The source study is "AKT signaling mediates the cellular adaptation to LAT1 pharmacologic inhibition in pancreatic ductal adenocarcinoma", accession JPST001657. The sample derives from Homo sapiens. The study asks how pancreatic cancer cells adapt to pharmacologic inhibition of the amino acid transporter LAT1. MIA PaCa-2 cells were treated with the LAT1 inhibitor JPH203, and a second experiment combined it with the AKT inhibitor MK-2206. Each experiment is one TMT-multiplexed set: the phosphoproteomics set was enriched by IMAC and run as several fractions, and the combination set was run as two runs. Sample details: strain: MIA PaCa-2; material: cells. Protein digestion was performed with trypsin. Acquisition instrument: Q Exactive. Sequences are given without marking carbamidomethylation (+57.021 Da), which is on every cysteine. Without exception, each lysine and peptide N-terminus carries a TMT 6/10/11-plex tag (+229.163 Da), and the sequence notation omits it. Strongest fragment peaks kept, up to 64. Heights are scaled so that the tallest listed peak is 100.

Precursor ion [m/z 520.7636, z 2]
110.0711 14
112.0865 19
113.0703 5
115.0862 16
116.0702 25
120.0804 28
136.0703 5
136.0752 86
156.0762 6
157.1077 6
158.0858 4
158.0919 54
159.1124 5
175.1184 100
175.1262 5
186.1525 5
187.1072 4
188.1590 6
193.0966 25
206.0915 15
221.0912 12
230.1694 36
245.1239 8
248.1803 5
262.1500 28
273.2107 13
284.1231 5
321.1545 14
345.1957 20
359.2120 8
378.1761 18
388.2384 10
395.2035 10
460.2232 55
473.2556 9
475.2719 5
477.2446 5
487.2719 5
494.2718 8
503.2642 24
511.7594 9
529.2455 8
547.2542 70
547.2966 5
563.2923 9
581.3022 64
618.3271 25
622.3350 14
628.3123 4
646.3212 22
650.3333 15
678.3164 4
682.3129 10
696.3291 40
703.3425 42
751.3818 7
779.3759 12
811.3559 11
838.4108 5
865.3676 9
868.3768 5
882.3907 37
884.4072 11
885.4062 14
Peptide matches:
1) DDSVGYR | secure
Elemental formula: C41[13C]4H70N11[15N]O16; Calculated monoisotopic mass: 1039.5137 Da; Backbone bonds with an ion: 6 of 6; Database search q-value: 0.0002; Source protein: ER membrane protein complex subunit 1 (EMC1, Q8N766); Position in protein: 414-420; Taxon: Homo sapiens; Observed mass: 1039.513 Da; Order not fixed by the main ion series: none
Assigned peaks:
- y1, 175.1184
- immonium Y, 136.0752
- b3, 547.2542
- y5, 581.3022
- b2, 460.2232
- y1-NH3, 158.0919
- b5, 703.3425
- y6, 696.3291
- whole tag, 230.1694
- internal GY-CO, 193.0966
- a4, 618.3271
- b4, 646.3212
- b1, 345.1957
- immonium R-NH3, 112.0865
- y3-NH3, 378.1761
- y2-NH3, 321.1545
- internal GY, 221.0912
- y3, 395.2035
- y5-H2O, 563.2923
- p-H2O^2, 511.7594
- y4, 494.2718
- b3-H2O, 529.2455
- y1-H2O, 157.1077
- internal SV-CO, 159.1124
- y4-NH3, 477.2446
- y6-H2O, 678.3164
- b4-H2O, 628.3123
- internal SV, 187.1072